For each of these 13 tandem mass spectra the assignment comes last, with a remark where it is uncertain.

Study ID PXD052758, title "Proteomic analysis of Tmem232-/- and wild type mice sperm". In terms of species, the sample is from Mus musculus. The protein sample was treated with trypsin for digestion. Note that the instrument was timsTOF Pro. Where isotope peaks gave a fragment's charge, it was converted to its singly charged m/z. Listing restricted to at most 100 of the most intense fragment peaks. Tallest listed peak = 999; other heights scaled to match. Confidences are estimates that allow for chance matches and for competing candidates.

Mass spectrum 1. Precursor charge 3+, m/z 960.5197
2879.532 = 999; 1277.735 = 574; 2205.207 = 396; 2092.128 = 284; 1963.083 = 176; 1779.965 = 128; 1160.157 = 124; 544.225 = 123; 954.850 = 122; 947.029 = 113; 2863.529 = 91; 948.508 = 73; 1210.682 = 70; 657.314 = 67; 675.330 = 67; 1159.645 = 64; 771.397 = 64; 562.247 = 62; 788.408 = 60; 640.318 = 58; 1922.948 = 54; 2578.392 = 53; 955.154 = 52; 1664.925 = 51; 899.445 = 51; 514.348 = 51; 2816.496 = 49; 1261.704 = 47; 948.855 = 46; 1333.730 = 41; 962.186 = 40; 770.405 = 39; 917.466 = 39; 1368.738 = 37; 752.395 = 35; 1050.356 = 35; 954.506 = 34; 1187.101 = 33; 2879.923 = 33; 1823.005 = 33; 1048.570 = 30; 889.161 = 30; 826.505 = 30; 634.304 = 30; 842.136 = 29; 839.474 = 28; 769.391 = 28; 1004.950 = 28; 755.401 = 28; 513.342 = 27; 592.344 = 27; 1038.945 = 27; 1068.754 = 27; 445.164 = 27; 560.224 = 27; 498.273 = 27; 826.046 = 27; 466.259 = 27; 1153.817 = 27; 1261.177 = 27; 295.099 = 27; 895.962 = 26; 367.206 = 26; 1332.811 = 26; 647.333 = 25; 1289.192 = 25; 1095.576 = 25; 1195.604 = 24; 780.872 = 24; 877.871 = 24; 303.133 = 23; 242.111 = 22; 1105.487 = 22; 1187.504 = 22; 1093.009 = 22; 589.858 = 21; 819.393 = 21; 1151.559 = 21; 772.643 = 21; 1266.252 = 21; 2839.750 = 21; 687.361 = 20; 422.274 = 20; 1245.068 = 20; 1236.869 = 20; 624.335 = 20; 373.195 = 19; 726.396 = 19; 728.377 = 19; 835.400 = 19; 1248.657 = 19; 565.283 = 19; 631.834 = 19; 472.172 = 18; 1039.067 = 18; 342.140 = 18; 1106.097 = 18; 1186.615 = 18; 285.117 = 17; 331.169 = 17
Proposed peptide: GSASGTTLLEALDC[+57.0215]ILPPTRPTDKPLR
Estimated confidence: high
Elemental formula: C124H211N35O41S; Error: +5.2 ppm; Source protein: Elongation factor 1-alpha 1 (Eef1a1, P10126); Protein's organism: Mus musculus
Interpreted peaks:
| m/z | ion |
|---|---|
| 513.342 | y4 |
| 1277.735 | y11 |
| 1963.083 | y17 |
| 2092.128 | y18 |
| 2205.207 | y19 |
| 1159.645 | y20^2 |
| 1289.192 | y23^2 |
| 303.133 | b4 |
| 562.247 | b7 |
| 675.330 | b8 |
| 788.408 | b9 |
| 917.466 | b10 |
| 285.117 | b4-H2O |
| 342.140 | b5-H2O |
| 657.314 | b8-H2O |
| 770.405 | b9-H2O |
| 899.445 | b10-H2O |
| 647.333 | a8 |
| 954.506 | precursor-H2O^3 |
| 954.850 | precursor-NH3^3 |
| 2879.532 | precursor |

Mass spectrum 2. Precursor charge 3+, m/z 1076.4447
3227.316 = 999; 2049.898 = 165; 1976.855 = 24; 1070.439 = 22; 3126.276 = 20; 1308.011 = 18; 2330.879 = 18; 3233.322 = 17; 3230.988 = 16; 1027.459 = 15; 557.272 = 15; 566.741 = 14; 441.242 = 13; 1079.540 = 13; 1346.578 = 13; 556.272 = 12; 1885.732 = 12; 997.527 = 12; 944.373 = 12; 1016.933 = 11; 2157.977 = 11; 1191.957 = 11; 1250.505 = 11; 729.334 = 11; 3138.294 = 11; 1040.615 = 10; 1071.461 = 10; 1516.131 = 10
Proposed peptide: TPGAAASGAAAASEDGSC[+57.0215]GC[+57.0215]LPNPGTFEEC[+57.0215]HR plus a sodium ion in place of a proton (+21.982 Da), site not determined
Estimated confidence: low
Interpreted peaks:
| m/z | ion |
|---|---|
| 566.741 | y9^2 |
| 2330.879 | y20 |
| 1308.011 | y24^2 |
| 3126.276 | y31 |
| 556.272 | b7 |
| 1250.505 | b15 |
| 1070.439 | precursor-H2O^3 |
| 3227.316 | precursor |

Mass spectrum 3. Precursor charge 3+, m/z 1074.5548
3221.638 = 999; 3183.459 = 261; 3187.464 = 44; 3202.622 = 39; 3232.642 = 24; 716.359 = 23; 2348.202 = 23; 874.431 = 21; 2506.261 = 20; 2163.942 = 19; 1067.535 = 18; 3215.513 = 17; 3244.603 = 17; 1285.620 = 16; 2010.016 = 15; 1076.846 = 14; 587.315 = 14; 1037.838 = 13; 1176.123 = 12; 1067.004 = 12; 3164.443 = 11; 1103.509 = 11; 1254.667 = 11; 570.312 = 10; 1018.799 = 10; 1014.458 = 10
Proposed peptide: LMQTLEGTPVFVHAGPFANIAHGNSSVLADK
Estimated confidence: low
Interpreted peaks:
| m/z | ion |
|---|---|
| 2348.202 | y23 |
| 2506.261 | y25 |
| 587.315 | b5 |
| 716.359 | b6 |
| 874.431 | b8 |
| 1067.535 | y21-H2O^2 |

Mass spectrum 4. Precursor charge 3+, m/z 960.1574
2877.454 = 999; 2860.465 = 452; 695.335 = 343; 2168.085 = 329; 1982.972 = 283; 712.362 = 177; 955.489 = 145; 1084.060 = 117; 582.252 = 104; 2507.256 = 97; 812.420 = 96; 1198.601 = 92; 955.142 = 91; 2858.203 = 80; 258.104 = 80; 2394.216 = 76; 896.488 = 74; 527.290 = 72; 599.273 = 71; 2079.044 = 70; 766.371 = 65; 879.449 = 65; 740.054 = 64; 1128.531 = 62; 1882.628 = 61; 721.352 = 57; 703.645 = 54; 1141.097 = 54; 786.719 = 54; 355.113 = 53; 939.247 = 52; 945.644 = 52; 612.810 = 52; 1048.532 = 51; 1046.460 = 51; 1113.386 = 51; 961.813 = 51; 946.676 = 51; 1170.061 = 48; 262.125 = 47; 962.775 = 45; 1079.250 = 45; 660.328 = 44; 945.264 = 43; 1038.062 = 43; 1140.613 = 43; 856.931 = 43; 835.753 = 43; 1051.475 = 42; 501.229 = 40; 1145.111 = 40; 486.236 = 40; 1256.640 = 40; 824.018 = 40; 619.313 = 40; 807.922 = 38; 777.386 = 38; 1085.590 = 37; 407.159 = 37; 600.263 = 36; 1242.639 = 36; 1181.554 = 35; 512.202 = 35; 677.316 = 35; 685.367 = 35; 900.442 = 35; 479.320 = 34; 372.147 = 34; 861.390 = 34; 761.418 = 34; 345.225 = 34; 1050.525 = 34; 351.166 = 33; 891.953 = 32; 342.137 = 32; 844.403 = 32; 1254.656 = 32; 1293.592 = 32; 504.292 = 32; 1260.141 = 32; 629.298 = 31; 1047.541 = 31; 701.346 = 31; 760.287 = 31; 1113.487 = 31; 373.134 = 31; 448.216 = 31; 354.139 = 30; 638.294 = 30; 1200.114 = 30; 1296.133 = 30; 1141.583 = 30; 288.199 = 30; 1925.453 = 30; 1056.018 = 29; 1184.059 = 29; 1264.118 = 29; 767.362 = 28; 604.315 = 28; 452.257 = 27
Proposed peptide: QENLNLALNSASAIGC[+57.0215]HVVNIGAEDLR
Estimated confidence: high
Elemental formula: C120H200N38O42S; Error: +3.5 ppm; Source protein: Plastin-3 (Pls3, Q99K51); Protein's organism: Mus musculus
Interpreted peaks:
| m/z | ion |
|---|---|
| 288.199 | y2 |
| 660.328 | y6 |
| 1085.590 | y10 |
| 812.420 | y15^2 |
| 1982.972 | y19 |
| 1048.532 | y20^2 |
| 1084.060 | y21^2 |
| 1140.613 | y22^2 |
| 2394.216 | y23 |
| 2507.256 | y24 |
| 258.104 | b2 |
| 372.147 | b3 |
| 599.273 | b5 |
| 712.362 | b6 |
| 896.488 | b8 |
| 1296.133 | b25^2 |
| 2079.044 | y20-NH3 |
| 354.139 | b3-H2O |
| 582.252 | b5-NH3 |
| 695.335 | b6-NH3 |
| 766.371 | b7-NH3 |
| 879.449 | b8-NH3 |
| 373.134 | int GAED |

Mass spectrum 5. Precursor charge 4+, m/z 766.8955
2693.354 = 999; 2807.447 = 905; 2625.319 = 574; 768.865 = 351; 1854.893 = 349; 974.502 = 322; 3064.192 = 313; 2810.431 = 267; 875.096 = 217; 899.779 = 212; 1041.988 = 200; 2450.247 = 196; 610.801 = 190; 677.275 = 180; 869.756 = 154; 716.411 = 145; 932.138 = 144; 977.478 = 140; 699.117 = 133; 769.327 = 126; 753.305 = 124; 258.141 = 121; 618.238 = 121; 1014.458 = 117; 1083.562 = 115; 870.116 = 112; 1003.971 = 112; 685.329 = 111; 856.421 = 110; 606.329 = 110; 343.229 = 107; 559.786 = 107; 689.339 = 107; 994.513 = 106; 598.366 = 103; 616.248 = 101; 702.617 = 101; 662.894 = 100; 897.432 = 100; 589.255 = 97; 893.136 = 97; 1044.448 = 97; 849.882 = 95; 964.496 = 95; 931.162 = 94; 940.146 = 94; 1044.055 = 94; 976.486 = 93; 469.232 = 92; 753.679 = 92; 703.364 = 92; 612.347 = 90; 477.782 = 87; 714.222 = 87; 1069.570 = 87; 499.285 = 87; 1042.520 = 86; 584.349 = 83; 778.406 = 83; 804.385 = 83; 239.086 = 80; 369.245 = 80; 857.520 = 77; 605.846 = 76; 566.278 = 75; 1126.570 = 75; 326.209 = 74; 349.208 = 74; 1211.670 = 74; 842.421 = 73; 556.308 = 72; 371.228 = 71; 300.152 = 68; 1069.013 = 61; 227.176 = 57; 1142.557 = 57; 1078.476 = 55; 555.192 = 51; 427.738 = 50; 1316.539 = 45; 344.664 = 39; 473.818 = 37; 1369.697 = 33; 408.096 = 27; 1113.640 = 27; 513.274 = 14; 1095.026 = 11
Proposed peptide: SGLLAGDRLVEVNGEN[+0.9840]VEKETHQQVVSR
Estimated confidence: low
Other possibilities: SGLLAGDRLVEVN[+0.9840]GENVEKETHQQVVSR (low)
The fragments leave the site open.
Interpreted peaks for the first candidate:
| m/z | ion |
|---|---|
| 716.411 | y6 |
| 1083.562 | y9 |
| 1211.670 | y10 |
| 606.329 | y10^2 |
| 842.421 | y14^2 |
| 1854.893 | y16 |
| 977.478 | y17^2 |
| 1041.988 | y18^2 |
| 875.096 | y23^3 |
| 2807.447 | y25 |
| 702.617 | y25^4 |
| 258.141 | b3 |
| 371.228 | b4 |
| 499.285 | b6 |
| 556.308 | b11^2 |
| 605.846 | b12^2 |

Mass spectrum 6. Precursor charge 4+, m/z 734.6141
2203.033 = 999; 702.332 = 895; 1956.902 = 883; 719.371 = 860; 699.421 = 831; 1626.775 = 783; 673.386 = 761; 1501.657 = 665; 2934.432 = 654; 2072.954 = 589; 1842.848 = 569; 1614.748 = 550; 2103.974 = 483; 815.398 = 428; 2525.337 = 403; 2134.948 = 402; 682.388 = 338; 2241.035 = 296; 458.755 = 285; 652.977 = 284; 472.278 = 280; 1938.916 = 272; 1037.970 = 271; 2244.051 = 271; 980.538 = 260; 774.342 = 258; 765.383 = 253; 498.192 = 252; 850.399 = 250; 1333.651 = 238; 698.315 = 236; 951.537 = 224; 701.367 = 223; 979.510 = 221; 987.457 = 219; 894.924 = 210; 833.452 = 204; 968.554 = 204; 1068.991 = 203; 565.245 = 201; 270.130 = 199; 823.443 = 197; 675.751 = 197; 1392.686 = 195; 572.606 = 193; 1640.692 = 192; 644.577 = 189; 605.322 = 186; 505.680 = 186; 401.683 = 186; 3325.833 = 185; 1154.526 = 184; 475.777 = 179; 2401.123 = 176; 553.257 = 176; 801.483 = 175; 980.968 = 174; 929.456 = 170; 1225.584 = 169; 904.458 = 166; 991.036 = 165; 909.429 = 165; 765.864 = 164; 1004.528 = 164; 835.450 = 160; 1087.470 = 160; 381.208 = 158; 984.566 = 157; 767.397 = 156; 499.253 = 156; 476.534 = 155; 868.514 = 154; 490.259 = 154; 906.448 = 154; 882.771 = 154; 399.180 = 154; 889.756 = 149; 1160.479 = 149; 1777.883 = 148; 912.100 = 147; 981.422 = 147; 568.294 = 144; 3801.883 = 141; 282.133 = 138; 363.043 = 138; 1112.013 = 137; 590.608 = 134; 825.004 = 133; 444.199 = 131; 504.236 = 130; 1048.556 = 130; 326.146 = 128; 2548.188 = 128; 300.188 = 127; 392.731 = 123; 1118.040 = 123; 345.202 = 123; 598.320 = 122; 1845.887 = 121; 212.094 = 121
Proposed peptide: KFIQDSIFGLC[+57.0215]PHMTEDN[+0.9840]KDLIQGK
Estimated confidence: low
Interpreted peaks:
| m/z | ion |
|---|---|
| 673.386 | y6 |
| 801.483 | y7 |
| 458.755 | y8^2 |
| 1392.686 | y12 |
| 1626.775 | y14 |
| 1956.902 | y17 |
| 652.977 | y17^3 |
| 2103.974 | y18 |
| 719.371 | b6 |
| 979.510 | b8 |
| 490.259 | b8^2 |
| 2134.948 | b18 |
| 392.731 | y7-NH3^2 |
| 1938.916 | y17-H2O |
| 2401.123 | y21-H2O |
| 701.367 | b6-H2O |
| 702.332 | b6-NH3 |

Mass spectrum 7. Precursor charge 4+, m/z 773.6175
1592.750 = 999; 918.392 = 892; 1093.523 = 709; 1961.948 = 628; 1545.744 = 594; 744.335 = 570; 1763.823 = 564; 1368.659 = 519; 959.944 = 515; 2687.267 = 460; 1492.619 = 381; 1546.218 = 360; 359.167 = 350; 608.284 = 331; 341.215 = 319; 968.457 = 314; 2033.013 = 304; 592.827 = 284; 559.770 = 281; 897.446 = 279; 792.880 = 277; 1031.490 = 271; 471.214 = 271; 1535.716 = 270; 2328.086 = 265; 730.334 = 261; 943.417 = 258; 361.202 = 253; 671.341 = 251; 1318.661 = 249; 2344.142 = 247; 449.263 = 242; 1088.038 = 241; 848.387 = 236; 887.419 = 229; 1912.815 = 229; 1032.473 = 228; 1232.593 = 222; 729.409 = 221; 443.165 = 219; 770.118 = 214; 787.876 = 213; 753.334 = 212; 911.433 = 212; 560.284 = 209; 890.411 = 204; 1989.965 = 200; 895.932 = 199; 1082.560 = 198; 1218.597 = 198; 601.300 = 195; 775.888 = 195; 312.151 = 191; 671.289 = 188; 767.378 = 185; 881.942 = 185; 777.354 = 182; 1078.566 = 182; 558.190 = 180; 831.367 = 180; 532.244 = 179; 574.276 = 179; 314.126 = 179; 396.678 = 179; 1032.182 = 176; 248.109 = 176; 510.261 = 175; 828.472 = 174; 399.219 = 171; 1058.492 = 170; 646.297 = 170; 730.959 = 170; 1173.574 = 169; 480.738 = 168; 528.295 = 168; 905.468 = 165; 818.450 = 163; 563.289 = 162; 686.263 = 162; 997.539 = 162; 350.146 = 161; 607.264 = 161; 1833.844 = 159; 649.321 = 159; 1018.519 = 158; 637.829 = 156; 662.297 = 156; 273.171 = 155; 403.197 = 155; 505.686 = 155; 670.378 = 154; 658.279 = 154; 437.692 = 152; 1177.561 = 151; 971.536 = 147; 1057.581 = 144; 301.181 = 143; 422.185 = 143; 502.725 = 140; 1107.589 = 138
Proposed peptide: EAGFPPGVVNIVPGYGPTAGAAISSHMDVDK + a calcium ion in place of two protons (+37.947 Da) (site open)
Estimated confidence: low
Interpreted peaks:
| m/z | ion |
|---|---|
| 361.202 | y3 |
| 607.264 | y5 |
| 744.335 | y6 |
| 831.367 | y7 |
| 918.392 | y8 |
| 1031.490 | y9 |
| 1173.574 | y11 |
| 1218.597 | b12 |
| 1535.716 | b15 |
| 1592.750 | b16 |
| 1989.965 | b21 |
| 1961.948 | a21 |

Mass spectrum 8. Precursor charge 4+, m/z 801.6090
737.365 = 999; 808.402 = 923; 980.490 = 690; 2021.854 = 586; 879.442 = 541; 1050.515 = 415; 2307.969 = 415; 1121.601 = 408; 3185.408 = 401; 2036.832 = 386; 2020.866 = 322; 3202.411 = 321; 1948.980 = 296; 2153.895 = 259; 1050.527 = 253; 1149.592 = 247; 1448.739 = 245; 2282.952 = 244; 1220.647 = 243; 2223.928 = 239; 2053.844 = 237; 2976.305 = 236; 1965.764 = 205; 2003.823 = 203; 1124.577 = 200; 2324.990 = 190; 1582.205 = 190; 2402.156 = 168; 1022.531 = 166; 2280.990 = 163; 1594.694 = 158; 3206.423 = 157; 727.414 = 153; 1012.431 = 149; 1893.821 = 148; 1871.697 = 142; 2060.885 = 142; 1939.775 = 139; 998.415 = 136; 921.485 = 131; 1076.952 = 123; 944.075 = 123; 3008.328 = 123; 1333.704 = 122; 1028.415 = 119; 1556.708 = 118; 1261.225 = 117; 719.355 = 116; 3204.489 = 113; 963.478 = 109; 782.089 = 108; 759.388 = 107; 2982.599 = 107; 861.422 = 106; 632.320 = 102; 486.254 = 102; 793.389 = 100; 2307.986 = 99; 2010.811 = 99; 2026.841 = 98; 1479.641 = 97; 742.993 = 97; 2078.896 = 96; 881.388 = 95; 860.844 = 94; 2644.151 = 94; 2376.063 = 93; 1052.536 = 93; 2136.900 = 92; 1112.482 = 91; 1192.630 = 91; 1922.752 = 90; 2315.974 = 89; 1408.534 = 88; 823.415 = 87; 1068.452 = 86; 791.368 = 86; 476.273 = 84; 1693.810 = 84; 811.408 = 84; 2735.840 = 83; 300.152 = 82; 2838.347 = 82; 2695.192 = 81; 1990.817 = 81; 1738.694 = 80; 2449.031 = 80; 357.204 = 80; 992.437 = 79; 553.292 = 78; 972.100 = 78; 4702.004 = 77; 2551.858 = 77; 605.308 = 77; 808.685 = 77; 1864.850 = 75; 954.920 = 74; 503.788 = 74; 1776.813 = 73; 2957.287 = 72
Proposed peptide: DIKEKLC[+57.0215]YVALDFENEM[+15.9949]ATAASSSSLEK, carrying a calcium ion in place of two protons (+37.947 Da) at an undetermined site
Estimated confidence: low
Interpreted peaks:
| m/z | ion |
|---|---|
| 476.273 | y4 |
| 737.365 | y7 |
| 808.402 | y8 |
| 879.442 | y9 |
| 980.490 | y10 |
| 2153.895 | y20 |
| 992.437 | y26^3 |
| 486.254 | b4 |
| 1050.527 | b8 |
| 1149.592 | b9 |
| 1220.647 | b10 |
| 1333.704 | b11 |
| 1448.739 | b12 |
| 1076.952 | b17^2 |
| 2223.928 | b18 |
| 1112.482 | b18^2 |
| 2324.990 | b19 |
| 632.320 | y6-H2O |
| 719.355 | y7-H2O |
| 791.368 | y8-NH3 |
| 861.422 | y9-H2O |
| 963.478 | y10-NH3 |
| 1738.694 | y16-NH3 |
| 2036.832 | y19-H2O |
| 2136.900 | y20-NH3 |
| 2957.287 | y26-H2O |
| 1479.641 | y26-NH3^2 |
| 1068.452 | b17-NH3^2 |
| 2307.986 | b19-NH3 |
| 2449.031 | b21-H2O |
| 1022.531 | a8 |
| 1121.601 | a9 |
| 1192.630 | a10 |
| 300.152 | int ALD |

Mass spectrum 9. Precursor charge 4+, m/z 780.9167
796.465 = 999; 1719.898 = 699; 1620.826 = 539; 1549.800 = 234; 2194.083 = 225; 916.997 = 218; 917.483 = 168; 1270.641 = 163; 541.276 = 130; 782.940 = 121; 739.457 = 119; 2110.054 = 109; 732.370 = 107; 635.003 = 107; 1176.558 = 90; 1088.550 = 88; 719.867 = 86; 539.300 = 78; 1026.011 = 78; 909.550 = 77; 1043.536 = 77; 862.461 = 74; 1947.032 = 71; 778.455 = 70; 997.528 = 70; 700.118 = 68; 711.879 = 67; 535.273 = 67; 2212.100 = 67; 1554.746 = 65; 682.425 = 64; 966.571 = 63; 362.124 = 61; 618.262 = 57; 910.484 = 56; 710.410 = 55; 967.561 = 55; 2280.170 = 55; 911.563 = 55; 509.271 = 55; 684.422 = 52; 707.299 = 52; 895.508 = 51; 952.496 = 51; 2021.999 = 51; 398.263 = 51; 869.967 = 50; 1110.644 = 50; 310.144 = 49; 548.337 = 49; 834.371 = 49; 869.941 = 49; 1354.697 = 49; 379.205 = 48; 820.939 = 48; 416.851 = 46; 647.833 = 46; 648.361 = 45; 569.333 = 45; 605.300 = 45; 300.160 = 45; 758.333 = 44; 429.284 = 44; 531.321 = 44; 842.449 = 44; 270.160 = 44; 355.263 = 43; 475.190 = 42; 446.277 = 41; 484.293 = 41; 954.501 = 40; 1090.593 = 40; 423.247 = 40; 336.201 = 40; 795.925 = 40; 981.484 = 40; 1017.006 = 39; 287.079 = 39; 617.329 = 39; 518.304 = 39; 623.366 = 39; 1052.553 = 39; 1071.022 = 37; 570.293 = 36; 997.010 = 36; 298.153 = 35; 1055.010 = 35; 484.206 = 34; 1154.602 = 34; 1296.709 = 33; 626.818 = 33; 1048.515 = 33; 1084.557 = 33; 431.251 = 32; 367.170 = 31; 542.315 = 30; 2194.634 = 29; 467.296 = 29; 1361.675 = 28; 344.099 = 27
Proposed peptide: WLLQHTEYRP[+15.9949]QVAVIC[+57.0215]GSGLGGLTAHLK
Estimated confidence: very low
Other possibilities: W[+15.9949]LLQHTEYRPQVAVIC[+57.0215]GSGLGGLTAHLK (very low)
The fragments leave the site open.
Interpreted peaks for the first candidate:
| m/z | ion |
|---|---|
| 569.333 | y5 |
| 682.425 | y6 |
| 739.457 | y7 |
| 796.465 | y8 |
| 909.550 | y9 |
| 966.571 | y10 |
| 1110.644 | y12 |
| 1270.641 | y13 |
| 1354.697 | y25^2 |
| 2212.100 | b19 |
| 954.501 | b26^3 |
| 778.455 | y8-H2O |
| 446.277 | y9-H2O^2 |
| 518.304 | y11-H2O^2 |
| 626.818 | y13-H2O^2 |
| 605.300 | b9-H2O^2 |
| 1549.800 | b12-H2O |
| 1620.826 | b13-H2O |
| 1719.898 | b14-H2O |
| 916.997 | b15-H2O^2 |
| 917.483 | b15-NH3^2 |
| 997.010 | b16-H2O^2 |
| 1026.011 | b17-NH3^2 |
| 2194.083 | b19-H2O |
| 367.170 | int QHT |

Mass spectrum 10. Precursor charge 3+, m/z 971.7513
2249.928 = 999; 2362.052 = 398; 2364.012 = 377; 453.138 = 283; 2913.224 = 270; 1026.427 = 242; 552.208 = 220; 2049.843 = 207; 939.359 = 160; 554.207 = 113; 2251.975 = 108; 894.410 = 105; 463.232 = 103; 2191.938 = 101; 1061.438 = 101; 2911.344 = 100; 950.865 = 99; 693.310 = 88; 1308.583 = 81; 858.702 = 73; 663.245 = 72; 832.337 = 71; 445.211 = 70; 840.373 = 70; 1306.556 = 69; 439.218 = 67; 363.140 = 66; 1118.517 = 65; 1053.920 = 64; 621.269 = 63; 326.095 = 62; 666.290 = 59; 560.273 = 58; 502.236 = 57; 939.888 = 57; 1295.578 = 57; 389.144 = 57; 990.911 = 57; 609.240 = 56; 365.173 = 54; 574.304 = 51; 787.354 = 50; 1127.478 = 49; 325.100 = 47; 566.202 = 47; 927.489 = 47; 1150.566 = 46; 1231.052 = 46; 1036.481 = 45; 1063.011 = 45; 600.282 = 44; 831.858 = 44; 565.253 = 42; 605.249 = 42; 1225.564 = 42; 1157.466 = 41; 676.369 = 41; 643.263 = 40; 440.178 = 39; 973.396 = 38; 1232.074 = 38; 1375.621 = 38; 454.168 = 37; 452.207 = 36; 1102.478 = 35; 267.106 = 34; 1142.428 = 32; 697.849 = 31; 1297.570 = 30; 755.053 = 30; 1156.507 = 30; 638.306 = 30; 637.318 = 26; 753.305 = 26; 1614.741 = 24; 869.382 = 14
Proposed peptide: YC[+57.0215]EVLGAAATTDYNNN[+0.9840]HEGREEDQR
Estimated confidence: very low
Other possibilities: YC[+57.0215]EVLGAAATTDYNN[+0.9840]NHEGREEDQR (very low); YC[+57.0215]EVLGAAATTDYN[+0.9840]NNHEGREEDQR (very low); YC[+57.0215]EVLGAAATTDYNNNHEGREEDQ[+0.9840]R (very low)
The fragments leave the site open.
Interpreted peaks for the first candidate:
| m/z | ion |
|---|---|
| 445.211 | y7^2 |
| 2049.843 | y17 |
| 2191.938 | y19 |
| 2362.052 | y21 |
| 1231.052 | y22^2 |
| 1295.578 | y23^2 |
| 453.138 | b3 |
| 552.208 | b4 |
| 1036.481 | b10 |
| 939.888 | b17-NH3^2 |
| 2913.224 | precursor |
| 502.236 | int C[+57.0215]EVL |

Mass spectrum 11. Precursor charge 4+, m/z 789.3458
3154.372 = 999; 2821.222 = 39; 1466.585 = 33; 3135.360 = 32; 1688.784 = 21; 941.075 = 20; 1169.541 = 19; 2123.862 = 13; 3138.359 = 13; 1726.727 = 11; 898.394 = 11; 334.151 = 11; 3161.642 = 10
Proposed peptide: FWEVISDEHGIDPTGTYHGDSDLQLER plus a calcium ion in place of two protons (+37.947 Da), site not determined
Estimated confidence: low
Interpreted peaks:
| m/z | ion |
|---|---|
| 1169.541 | y10 |
| 1688.784 | y15 |
| 2821.222 | y25 |
| 941.075 | y25^3 |
| 334.151 | b2 |
| 1466.585 | b12 |
| 3154.372 | precursor |

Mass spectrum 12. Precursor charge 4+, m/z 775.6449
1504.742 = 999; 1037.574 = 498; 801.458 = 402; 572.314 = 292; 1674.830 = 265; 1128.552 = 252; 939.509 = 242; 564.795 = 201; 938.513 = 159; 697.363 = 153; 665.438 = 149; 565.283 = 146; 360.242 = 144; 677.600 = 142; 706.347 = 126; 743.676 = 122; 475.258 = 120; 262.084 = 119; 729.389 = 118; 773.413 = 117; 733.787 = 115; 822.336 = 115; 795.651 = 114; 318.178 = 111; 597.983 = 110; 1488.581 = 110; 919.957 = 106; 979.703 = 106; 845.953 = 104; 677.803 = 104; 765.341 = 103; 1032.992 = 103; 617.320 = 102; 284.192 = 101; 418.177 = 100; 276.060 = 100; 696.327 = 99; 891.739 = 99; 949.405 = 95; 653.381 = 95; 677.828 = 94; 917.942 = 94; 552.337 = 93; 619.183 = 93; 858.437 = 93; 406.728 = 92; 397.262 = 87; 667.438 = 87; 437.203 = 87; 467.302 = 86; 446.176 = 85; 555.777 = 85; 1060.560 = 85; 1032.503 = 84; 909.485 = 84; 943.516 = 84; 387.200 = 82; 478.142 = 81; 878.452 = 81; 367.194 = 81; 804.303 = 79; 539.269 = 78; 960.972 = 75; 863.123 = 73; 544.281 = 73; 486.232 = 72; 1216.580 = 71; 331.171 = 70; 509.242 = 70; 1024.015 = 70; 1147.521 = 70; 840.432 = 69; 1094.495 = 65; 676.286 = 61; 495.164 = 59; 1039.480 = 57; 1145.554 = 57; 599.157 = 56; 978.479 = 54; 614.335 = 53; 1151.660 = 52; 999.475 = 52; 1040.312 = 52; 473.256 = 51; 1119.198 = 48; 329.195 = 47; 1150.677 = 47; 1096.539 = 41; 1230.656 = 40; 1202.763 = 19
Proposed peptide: GEWIKPGAVVIDC[+57.0215]GINYVPDDTKPN[+0.9840]GRK
Estimated confidence: high
Elemental formula: C137H215N37O43S; Error: +0.3 ppm; Source protein: C-1-tetrahydrofolate synthase, cytoplasmic (Mthfd1, Q922D8); Protein's organism: Mus musculus
Interpreted peaks:
| m/z | ion |
|---|---|
| 360.242 | y3 |
| 475.258 | y4 |
| 572.314 | y5 |
| 801.458 | y7 |
| 1128.552 | y10 |
| 564.795 | y10^2 |
| 1504.742 | y13 |
| 1674.830 | y15 |
| 917.942 | y16^2 |
| 486.232 | b4 |
| 614.335 | b5 |
| 938.513 | b9 |
| 1037.574 | b10 |
| 1150.677 | b11 |
| 555.777 | y10-H2O^2 |

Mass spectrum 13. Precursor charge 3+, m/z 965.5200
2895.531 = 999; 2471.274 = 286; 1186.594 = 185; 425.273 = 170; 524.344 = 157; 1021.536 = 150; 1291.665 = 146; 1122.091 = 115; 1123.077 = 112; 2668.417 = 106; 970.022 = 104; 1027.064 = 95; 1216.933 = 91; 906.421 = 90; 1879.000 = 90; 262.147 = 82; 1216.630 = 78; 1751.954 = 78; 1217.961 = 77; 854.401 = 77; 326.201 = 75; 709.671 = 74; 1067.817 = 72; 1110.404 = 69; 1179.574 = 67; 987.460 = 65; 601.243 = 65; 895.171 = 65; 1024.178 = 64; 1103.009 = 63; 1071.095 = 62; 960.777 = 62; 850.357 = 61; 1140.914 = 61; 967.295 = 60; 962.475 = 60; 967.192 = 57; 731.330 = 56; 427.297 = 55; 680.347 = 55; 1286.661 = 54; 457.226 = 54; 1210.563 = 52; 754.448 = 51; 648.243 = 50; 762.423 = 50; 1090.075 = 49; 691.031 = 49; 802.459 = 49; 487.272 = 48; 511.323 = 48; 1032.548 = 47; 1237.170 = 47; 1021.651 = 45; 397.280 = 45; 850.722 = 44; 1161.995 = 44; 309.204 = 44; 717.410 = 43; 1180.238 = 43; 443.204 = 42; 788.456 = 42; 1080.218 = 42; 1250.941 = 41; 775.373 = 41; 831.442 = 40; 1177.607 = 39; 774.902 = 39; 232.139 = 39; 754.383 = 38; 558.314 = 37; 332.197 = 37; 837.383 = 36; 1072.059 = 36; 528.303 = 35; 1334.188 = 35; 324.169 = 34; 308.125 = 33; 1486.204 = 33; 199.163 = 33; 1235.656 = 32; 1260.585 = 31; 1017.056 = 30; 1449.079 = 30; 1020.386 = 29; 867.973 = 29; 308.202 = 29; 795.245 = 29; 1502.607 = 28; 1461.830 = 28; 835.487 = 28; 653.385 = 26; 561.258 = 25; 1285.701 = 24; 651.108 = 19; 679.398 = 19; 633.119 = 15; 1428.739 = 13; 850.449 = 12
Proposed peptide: [+26.0157]-ISVVVETVYTHVLHPYPTQITQSEK
Estimated confidence: low
Interpreted peaks:
| m/z | ion |
|---|---|
| 1291.665 | y11 |
| 1428.739 | y12 |
| 1879.000 | y16 |
| 1021.536 | y17^2 |
| 1235.656 | y21^2 |
| 2668.417 | y23 |
| 326.201 | b3 |
| 425.273 | b4 |
| 524.344 | b5 |
| 653.385 | b6 |
| 754.448 | b7 |
| 802.459 | b14^2 |
| 1177.607 | y20-NH3^2 |
| 308.202 | b3-H2O |
| 835.487 | b8-H2O |